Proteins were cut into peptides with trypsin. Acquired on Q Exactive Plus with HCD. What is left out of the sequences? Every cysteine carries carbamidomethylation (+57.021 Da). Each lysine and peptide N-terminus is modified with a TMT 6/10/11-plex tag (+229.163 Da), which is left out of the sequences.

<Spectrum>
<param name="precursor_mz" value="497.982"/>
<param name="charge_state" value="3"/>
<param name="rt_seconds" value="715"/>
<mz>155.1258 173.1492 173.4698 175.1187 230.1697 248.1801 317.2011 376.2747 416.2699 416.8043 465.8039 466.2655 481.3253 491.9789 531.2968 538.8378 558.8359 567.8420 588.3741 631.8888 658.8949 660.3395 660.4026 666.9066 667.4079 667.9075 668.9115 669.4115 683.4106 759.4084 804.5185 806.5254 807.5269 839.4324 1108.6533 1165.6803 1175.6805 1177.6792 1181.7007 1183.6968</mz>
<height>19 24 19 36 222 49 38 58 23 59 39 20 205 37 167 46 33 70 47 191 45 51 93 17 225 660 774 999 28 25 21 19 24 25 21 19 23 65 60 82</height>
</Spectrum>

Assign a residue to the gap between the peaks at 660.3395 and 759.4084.
The match is valine (V): gap 99.0689, residue mass 99.0684.

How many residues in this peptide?
Residue count: 7.

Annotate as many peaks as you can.
376.27: y1+ +K, 416.80: y3++ +VK, 481.33: y4++ +E, 538.84: y5++ +D, 588.37: y6++ +V, 317.20: b1+ +S, 416.27: b2+ +V, 531.30: b3+ +D, 660.34: b4+ +E, 759.41: b5+ +V, 558.84: b6++ +K, 491.98: precursor-H2O+++, 230.17: tag ion

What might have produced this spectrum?
SVDEVKK [99%]

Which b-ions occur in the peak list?
b1, b2, b3, b4, b5 and b6.

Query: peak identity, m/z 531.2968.
What appears at m/z 531.2968 is b3+, namely the first 3 residues (SVD), charge 1+.